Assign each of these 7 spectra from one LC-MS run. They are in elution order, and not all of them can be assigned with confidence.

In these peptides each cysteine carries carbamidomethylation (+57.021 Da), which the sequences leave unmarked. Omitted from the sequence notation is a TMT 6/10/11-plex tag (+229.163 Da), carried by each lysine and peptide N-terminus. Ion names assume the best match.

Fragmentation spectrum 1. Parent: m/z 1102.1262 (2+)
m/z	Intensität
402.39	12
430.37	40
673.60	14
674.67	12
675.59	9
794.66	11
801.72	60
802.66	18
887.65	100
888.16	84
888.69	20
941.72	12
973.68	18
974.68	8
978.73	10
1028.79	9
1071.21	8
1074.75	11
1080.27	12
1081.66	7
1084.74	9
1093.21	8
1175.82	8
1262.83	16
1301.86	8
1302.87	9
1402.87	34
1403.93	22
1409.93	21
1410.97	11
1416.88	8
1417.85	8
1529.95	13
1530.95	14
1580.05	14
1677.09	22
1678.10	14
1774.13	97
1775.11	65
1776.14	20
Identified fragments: [(402.39, "a2"), (430.37, "b2"), (794.66, "b6"), (801.72, "y7"), (802.66, "y7 isotope"), (887.65, "y17^2"), (941.72, "b7"), (1028.79, "b8"), (1074.75, "y10"), (1093.21, "precursor-H2O^2"), (1175.82, "y11"), (1262.83, "y12"), (1402.87, "b12"), (1403.93, "b12 isotope"), (1409.93, "y13"), (1410.97, "y13 isotope"), (1580.05, "y15"), (1677.09, "y16"), (1678.10, "y16 isotope"), (1774.13, "y17"), (1775.11, "y17 isotope")]
ID: SLPPGLFSTSAN[Deamidated]LSTLVLR
Match confidence: 90%
Intensity explained: 68%
Bonds covered: 8 of 18
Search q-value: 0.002
Protein: Leucine-rich HEV glycoprotein (Lrg1, Q91XL1)
Residues: 123-141
Order not fixed by the main ion series: S1-L2, G5-L6, S10-N12, L13-R19

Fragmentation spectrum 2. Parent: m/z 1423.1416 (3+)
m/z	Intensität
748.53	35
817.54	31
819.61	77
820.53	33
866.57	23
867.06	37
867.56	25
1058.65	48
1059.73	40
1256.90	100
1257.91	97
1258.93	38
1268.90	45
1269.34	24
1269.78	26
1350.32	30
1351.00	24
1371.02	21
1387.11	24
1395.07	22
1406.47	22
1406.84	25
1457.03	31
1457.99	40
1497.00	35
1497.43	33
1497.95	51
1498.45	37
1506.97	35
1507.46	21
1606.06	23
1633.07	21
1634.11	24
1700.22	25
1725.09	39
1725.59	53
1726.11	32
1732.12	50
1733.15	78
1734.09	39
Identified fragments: [(748.53, "b5"), (819.61, "b6"), (820.53, "b6 isotope"), (866.57, "b15^2"), (1058.65, "b9"), (1059.73, "b9 isotope"), (1257.91, "y10"), (1258.93, "y10 isotope"), (1268.90, "b11 or y22^2"), (1371.02, "y11"), (1387.11, "y24^2"), (1457.99, "y12"), (1497.00, "b27-H2O^2"), (1633.07, "b14"), (1634.11, "b14 isotope"), (1700.22, "y14"), (1725.09, "y31^2"), (1732.12, "b15")]
ID: NSFGLAPAAPLQVHVPLSPNQTVEISLPLN[Deamidated]TVGSVLK
Match confidence: 35%
Other contenders: NSFGLAPAAPLQ[Deamidated]VHVPLSPNQTVEISLPLNTVGSVLK (confidence 20%); NSFGLAPAAPLQVHVPLSPNQTVEISLPLNTVGSVLK isolated at M+1 (confidence 10%); NSFGLAPAAPLQVHVPLSPN[Deamidated]QTVEISLPLNTVGSVLK (confidence 5%)

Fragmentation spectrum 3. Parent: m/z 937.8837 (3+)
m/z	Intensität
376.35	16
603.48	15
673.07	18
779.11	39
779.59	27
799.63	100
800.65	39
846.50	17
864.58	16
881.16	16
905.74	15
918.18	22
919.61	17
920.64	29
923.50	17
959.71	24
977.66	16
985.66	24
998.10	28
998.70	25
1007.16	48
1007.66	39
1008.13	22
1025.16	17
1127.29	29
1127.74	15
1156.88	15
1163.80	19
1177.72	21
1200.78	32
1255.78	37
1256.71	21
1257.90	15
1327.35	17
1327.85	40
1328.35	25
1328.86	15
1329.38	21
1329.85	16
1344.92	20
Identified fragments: [(376.35, "y1"), (603.48, "y3"), (673.07, "y8^2"), (779.11, "y10^2"), (799.63, "y5"), (800.65, "y5 isotope"), (846.50, "b6-H2O"), (864.58, "b6"), (918.18, "y12^2"), (959.71, "b7-H2O"), (977.66, "b7"), (998.10, "b14-H2O^2"), (1007.16, "b14^2"), (1025.16, "y14^2"), (1156.88, "y6"), (1177.72, "y17^2"), (1255.78, "b9"), (1256.71, "b9 isotope"), (1327.85, "y8-NH3"), (1344.92, "y8")]
ID: N[Deamidated]LSFATIYDVLSTKPVLNK
Match confidence: 95%
Intensity explained: 56%
Bonds covered: 10 of 18
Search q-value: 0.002
Protein: Acid ceramidase (Asah1, Q9WV54)
Residues: 347-365
Order not fixed by the main ion series: N1-L2, S3-A5, Y8-D9, V10-L11, S12-T13, P15-V16, L17-N18

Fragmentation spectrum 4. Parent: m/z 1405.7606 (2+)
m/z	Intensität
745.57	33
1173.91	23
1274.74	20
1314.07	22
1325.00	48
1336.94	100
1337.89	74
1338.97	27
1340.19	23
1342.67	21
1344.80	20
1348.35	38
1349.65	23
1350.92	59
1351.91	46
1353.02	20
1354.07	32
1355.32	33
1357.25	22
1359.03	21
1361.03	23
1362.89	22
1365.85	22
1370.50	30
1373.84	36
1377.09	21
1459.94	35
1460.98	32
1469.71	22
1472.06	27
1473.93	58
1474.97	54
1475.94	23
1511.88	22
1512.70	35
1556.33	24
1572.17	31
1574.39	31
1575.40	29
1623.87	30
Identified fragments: [(745.57, "b5"), (1173.91, "b9"), (1359.03, "b11"), (1473.93, "b12"), (1474.97, "b12 isotope")]
ID: LVATMPLFANADPN[Deamidated]FVTAMLSK
Match confidence: 20%
Other contenders: LVATMPLFANADPNFVTAMLSK isolated at M+1 (confidence 10%); LVATMPLFAN[Deamidated]ADPNFVTAMLSK (confidence 5%)

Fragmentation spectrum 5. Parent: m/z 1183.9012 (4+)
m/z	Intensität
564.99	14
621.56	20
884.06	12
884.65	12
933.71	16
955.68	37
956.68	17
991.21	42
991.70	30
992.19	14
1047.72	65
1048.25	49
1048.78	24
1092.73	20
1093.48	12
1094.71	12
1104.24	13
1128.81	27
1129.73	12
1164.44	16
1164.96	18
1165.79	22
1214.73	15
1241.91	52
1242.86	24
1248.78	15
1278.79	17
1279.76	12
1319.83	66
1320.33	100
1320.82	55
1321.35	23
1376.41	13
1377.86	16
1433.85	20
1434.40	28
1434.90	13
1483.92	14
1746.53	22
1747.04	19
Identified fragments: [(564.99, "b6^2"), (621.56, "b7^2"), (884.65, "b4-H2O or b12^2"), (955.68, "y7"), (956.68, "y7 isotope"), (991.70, "b14^2"), (1048.25, "b15^2"), (1092.73, "y8"), (1128.81, "b6"), (1129.73, "b6 isotope"), (1164.96, "y30^3"), (1214.73, "y20^2"), (1241.91, "b7"), (1242.86, "b7 isotope"), (1278.79, "y9"), (1279.76, "y9 isotope"), (1319.83, "y22^2"), (1376.41, "y23^2 or b21-H2O^2"), (1377.86, "y10"), (1433.85, "y24^2"), (1746.53, "y30^2")]
ID: DKAELILPN[Deamidated]GQEVDIPISYLTSVSSLIVWHPANPAEK
Match confidence: 60%
Other contenders: DKAELILPNGQEVDIPISYLTSVSSLIVWHPANPAEK isolated at M+1 (confidence 20%)

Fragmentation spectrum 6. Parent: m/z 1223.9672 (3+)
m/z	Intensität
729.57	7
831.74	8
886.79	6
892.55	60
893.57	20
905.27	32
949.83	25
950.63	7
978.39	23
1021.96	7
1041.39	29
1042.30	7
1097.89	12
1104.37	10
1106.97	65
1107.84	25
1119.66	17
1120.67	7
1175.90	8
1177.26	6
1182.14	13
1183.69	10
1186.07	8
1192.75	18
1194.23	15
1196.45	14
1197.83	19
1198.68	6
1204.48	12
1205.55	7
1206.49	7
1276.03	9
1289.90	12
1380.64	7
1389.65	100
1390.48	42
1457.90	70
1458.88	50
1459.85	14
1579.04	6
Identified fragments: no assignments
ID: none found

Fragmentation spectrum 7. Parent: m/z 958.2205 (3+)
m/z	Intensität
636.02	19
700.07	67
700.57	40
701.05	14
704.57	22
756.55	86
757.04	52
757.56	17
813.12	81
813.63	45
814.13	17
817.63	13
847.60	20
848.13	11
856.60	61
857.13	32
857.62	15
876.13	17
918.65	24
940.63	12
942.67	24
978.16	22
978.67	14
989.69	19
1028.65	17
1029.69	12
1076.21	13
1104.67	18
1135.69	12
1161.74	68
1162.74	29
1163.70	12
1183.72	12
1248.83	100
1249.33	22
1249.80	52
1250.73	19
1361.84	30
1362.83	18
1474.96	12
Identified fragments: [(636.02, "b7^2"), (700.07, "b8^2"), (700.57, "b2"), (704.57, "y6"), (756.55, "b9^2"), (813.12, "b10^2"), (817.63, "y7"), (847.60, "b11-H2O^2"), (856.60, "b11^2"), (876.13, "b12-H2O^2"), (918.65, "y8"), (942.67, "b13^2"), (978.16, "b14^2"), (989.69, "y9"), (1028.65, "b15^2"), (1076.21, "b16-H2O^2"), (1104.67, "y10"), (1135.69, "b17^2"), (1161.74, "y11"), (1162.74, "y11 isotope"), (1248.83, "y12 or b19^2"), (1361.84, "y13"), (1362.83, "y13 isotope"), (1474.96, "y14")]
ID: KLDNEVLQLLSGN[Deamidated]ATLTLIAMR
Match confidence: 98%
Intensity explained: 70%
Bonds covered: 12 of 21
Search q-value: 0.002
Order not fixed by the main ion series: K1-L2, D3-L7, L18-R22

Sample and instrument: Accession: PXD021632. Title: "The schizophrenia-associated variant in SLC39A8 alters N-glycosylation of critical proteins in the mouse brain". Sample organism: Mus musculus. The study asks whether the schizophrenia-associated A391T variant of the manganese transporter SLC39A8 changes protein N-glycosylation in the brain, using homozygous knock-in mice compared with wild type. Cortex N-glycopeptides from several mice were enriched, TMT-labelled, pooled and fractionated by high-pH reversed phase. These runs are fractions of one multiplexed pool. Sample details: material: cerebral cortex; time: adult; extract: N-glycopeptides (HILIC and multi-lectin enrichment, PNGase F deglycosylated); fraction: 15. Proteins were cut into peptides with trypsin. The peptide ions were fragmented by CID; the mass spectrometer was Orbitrap Fusion Lumos. Fragment masses are of low resolution, good to about 0.5 m/z.